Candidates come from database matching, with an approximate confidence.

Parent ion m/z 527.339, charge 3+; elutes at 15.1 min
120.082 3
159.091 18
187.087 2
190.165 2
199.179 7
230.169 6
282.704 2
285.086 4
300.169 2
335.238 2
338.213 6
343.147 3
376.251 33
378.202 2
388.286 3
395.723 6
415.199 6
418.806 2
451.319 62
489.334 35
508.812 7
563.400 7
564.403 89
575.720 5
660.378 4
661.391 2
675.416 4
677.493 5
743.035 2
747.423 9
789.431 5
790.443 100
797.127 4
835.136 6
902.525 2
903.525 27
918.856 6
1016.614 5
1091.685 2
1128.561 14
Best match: [TMTpro]-AIWDLILK[TMTpro] - very high
Mods: a TMTpro tag on the N-terminus and a TMTpro tag on K8; Formula: C64[13C]14H128N12[15N]4O17; Explained intensity: 76%; Backbone bonds with an ion: 7 of 7; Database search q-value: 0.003; Observed mass: 1578.995 Da
Assignments:
  159.091 immonium W
  282.704 y2++
  300.169 int(IW)
  376.251 b1
  415.199 int(IWD)
  451.319 y1
  489.334 b2
  564.403 y2
  675.416 b3
  677.493 y3
  790.443 b4
  903.525 b5
  1016.614 b6
  1091.685 y6

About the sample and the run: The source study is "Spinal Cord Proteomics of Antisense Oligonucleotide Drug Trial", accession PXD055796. The biological material was derived from Homo sapiens. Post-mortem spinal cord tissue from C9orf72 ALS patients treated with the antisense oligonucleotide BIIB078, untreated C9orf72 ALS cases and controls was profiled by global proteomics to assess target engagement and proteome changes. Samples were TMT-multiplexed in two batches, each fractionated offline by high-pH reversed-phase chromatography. Sample conditions: run type: fraction series; material: spinal cord tissue; extract: high-pH reversed-phase peptide fraction; fraction: 43. The digestion used trypsin. Tandem mass spectra were obtained on Orbitrap Astral by means of HCD fragmentation.